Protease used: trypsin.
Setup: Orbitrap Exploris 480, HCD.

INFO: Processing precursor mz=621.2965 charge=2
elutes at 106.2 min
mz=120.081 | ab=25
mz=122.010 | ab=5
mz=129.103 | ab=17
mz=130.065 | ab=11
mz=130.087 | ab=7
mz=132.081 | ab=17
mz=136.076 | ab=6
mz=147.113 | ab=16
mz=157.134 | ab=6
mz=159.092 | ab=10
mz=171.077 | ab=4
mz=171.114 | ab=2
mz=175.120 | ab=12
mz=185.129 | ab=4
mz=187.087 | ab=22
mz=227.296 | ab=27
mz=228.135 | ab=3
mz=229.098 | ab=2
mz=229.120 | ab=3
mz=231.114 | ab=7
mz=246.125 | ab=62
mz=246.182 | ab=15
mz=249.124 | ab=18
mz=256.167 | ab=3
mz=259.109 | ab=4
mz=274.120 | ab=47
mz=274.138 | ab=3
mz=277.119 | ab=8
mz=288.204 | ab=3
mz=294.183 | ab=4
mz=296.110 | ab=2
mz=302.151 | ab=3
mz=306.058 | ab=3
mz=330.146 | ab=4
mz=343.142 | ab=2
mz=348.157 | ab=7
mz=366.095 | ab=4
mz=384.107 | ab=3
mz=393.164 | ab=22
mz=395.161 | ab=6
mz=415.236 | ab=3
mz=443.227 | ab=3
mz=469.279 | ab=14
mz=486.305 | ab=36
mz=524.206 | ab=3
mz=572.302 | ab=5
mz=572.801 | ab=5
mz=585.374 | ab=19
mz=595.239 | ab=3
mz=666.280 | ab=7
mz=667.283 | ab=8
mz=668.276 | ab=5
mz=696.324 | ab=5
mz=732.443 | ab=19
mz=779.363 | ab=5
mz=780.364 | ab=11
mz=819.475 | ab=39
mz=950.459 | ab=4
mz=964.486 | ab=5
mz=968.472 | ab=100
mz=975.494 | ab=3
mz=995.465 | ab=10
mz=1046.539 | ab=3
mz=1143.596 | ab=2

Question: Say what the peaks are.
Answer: y1 +R at 175.12, y2 +I at 288.20, y4 +PT at 486.31, y5 +V at 585.37, y6 +F at 732.44, y7 +S at 819.48, y8 +C(mmts) at 968.47, b2 +SW at 274.12, y4-NH3 at 469.28, y8-H2O at 950.46, a2 at 246.13, int C(mmts)SF-H2O at 366.10, int C(mmts)SF at 384.11, imm(F) at 120.08, imm(W) at 159.09

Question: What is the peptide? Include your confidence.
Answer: SWC(mmts)SFVPTIR [near certain]